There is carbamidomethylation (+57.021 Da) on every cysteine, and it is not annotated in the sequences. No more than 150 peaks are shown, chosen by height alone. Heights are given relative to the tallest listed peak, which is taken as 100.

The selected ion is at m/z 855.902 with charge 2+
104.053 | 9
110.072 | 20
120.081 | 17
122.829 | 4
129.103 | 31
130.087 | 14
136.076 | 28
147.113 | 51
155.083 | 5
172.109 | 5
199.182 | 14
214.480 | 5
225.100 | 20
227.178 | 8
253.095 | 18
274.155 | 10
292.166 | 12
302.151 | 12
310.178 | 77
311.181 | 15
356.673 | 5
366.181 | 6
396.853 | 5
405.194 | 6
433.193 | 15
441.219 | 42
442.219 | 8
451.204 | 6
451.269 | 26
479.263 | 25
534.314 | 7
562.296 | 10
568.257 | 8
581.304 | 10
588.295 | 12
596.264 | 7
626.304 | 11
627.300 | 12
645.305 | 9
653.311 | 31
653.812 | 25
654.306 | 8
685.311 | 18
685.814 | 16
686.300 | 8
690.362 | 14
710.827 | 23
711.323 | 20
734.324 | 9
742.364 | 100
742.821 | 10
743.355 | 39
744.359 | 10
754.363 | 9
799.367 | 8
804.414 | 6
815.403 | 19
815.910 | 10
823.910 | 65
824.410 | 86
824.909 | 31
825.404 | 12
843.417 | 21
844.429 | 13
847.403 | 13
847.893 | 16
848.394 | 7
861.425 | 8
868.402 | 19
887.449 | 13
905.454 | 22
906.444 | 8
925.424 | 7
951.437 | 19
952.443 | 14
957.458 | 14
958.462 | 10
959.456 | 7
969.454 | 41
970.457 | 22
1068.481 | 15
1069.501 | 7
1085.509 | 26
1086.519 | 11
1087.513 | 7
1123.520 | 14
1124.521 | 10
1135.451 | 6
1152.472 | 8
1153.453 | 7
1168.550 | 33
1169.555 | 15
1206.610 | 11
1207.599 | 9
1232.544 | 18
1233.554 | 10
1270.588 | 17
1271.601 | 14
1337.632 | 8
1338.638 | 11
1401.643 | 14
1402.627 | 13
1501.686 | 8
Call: LLDHM(+15.99)QNTPGFMYK, probability 99%
Organism: Homo sapiens
Precursor neutral mass: 1709.789 Da
Peak identities:
| m/z | ion |
|---|---|
| 104.053 | imm. M |
| 110.072 | imm. H |
| 120.081 | imm. F |
| 129.103 | y1-H2O |
| 130.087 | y1-NH3 |
| 136.076 | imm. Y |
| 147.113 | y1 |
| 155.083 | PG internal |
| 199.182 | a2 |
| 225.100 | DH-CO internal |
| 227.178 | b2 |
| 253.095 | DH internal |
| 292.166 | y2-H2O |
| 302.151 | PGF internal |
| 310.178 | y2 |
| 311.181 | y2+i |
| 366.181 | LDH internal |
| 433.193 | PGFM internal |
| 441.219 | y3 |
| 442.219 | y3+i |
| 451.269 | a4 |
| 479.263 | b4 |
| 588.295 | y4 |
| 626.304 | b5 |
| 627.300 | b11-NH3²⁺ |
| 645.305 | y5 |
| 653.311 | y11-CH4SO²⁺ |
| 653.812 | y11-CH4SO²⁺+i |
| 685.311 | y11²⁺ |
| 685.814 | y11²⁺+i |
| 690.362 | b6-CH4SO |
| 710.827 | y12-CH4SO²⁺ |
| 711.323 | y12-CH4SO²⁺+i |
| 734.324 | y12-NH3²⁺ |
| 742.364 | y6 |
| 742.821 | y12²⁺ |
| 754.363 | b6 |
| 799.367 | y13²⁺ |
| 823.910 | precursor-CH4SO²⁺ |
| 824.410 | precursor-CH4SO²⁺+i |
| 824.909 | precursor-CH4SO²⁺+2i |
| 825.404 | precursor-CH4SO²⁺+3i |
| 843.417 | y7 |
| 847.403 | precursor-NH3²⁺ |
| 868.402 | b7 |
| 905.454 | b8-CH4SO |
| 951.437 | b8-H2O |
| 952.443 | b8-H2O+i |
| 957.458 | y8 |
| 958.462 | y8+i |
| 969.454 | b8 |
| 970.457 | b8+i |
| 1068.481 | y9-NH3 |
| 1085.509 | y9 |
| 1086.519 | y9+i |
| 1123.520 | b10 |
| 1124.521 | b10+i |
| 1168.550 | y10-CH4SO |
| 1169.555 | y10-CH4SO+i |
| 1232.544 | y10 |
| 1233.554 | y10+i |
| 1270.588 | b11 |
| 1271.601 | b11+i |
| 1337.632 | b12-CH4SO |
| 1338.638 | b12-CH4SO+i |
| 1401.643 | b12 |

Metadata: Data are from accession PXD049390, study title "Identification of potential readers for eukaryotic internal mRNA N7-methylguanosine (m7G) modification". Organism: Homo sapiens. Conditions of this sample: strain: HepG2; material: cell lysate; extract: biotinylated RNA probe streptavidin pull-down; fraction: gel band 04. The sample was digested using trypsin. Instrument | Orbitrap Fusion Lumos.